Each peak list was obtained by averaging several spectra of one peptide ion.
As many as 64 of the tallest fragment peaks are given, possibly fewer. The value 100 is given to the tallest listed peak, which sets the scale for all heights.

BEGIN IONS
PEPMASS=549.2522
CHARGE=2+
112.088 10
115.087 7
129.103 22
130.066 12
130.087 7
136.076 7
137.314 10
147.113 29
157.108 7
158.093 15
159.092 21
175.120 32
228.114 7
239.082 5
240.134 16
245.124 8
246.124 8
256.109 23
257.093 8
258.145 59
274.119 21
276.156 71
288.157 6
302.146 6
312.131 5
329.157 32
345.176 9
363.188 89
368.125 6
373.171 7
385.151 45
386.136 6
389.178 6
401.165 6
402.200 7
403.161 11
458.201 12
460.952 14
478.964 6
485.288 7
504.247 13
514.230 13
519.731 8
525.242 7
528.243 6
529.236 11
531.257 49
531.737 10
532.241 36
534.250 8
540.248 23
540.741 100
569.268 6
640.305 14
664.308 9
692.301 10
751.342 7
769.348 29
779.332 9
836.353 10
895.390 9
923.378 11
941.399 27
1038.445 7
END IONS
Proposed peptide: RGDEAYSGSR
Chance of being right: 0.99
Modified residues: none | Molecular formula: C43H68N16O18 | Matched intensity: 37% | Source protein: Tryptophanase (tnaA, P0A853) | Taxon: Escherichia coli
Peak assignments: imm(R-NH3) 112.088; imm(Y) 136.076; y1-H2O 157.108; y1-NH3 158.093; y1 175.120; y2-NH3 245.124; y3-NH3 302.146; b3-NH3 312.131; b3 329.157; y4-NH3 389.178; b4 458.201; b5 529.236; precursor-H2O++ 540.248; precursor-NH3++ 540.741; y5 569.268; y6 640.305; a6 664.308; b6 692.301; y7-H2O 751.342; y7 769.348; b7 779.332; b8 836.353; a9 895.390; b9 923.378; y9 941.399

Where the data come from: Source species: Escherichia coli. Peptide fragmentation: HCD.